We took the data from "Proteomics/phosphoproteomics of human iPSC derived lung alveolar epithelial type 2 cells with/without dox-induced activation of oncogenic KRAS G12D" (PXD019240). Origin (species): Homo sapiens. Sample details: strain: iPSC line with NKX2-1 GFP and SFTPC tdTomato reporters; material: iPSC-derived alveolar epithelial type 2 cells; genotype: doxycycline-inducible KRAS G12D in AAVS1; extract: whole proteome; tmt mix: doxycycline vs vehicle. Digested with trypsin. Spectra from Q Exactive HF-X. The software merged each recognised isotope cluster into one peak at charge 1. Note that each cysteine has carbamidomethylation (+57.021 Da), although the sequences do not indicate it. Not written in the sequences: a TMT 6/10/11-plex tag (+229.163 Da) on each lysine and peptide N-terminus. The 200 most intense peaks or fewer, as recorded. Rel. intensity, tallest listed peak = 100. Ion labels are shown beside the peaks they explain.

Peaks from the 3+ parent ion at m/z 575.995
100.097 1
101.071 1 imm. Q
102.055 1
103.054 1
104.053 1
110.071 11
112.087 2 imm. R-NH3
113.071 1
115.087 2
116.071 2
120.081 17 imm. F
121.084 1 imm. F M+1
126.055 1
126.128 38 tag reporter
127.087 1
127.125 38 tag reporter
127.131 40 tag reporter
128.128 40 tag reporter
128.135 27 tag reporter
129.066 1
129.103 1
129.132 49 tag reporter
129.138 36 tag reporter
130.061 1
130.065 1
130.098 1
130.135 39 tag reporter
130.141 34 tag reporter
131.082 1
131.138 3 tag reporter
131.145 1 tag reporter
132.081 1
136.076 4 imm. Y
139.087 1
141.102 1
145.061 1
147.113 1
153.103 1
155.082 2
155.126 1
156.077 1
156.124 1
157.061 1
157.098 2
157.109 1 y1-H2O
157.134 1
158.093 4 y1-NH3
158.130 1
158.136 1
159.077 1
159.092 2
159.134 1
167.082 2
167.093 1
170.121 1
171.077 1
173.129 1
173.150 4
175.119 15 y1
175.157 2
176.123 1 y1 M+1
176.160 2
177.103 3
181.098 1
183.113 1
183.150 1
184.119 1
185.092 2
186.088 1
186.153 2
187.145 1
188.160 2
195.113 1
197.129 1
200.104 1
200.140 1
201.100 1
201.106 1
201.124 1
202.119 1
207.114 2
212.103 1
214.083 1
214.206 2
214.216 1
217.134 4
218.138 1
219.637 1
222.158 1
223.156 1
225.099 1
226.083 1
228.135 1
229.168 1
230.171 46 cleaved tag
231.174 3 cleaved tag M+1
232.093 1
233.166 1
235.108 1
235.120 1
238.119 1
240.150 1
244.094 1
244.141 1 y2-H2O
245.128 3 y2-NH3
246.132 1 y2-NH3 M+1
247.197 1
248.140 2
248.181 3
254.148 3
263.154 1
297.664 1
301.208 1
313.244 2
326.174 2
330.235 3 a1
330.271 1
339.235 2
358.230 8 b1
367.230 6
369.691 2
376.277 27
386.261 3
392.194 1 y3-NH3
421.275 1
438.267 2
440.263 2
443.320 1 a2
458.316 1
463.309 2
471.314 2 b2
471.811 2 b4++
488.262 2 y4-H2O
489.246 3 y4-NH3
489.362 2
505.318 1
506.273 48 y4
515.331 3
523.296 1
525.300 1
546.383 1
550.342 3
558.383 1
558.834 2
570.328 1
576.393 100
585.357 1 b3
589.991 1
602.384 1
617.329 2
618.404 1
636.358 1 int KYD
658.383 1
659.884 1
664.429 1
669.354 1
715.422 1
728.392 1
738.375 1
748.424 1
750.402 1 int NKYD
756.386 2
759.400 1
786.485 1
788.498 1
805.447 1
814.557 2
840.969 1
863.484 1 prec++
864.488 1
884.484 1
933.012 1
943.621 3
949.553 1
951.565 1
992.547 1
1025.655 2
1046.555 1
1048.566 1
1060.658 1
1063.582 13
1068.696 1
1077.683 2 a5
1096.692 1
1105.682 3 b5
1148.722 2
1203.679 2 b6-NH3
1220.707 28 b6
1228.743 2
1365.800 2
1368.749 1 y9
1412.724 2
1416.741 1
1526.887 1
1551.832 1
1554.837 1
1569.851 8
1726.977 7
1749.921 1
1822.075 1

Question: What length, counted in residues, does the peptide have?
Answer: Residue count: 10.

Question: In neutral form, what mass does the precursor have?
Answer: 1724.963 Da [(m/z − 1.00728) × 3].

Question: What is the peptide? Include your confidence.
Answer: QLNKYDPFSR
Estimated confidence: almost certain

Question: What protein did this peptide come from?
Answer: CCAAT/enhancer-binding protein zeta (CEBPZ, Q03701), residues 692 to 701.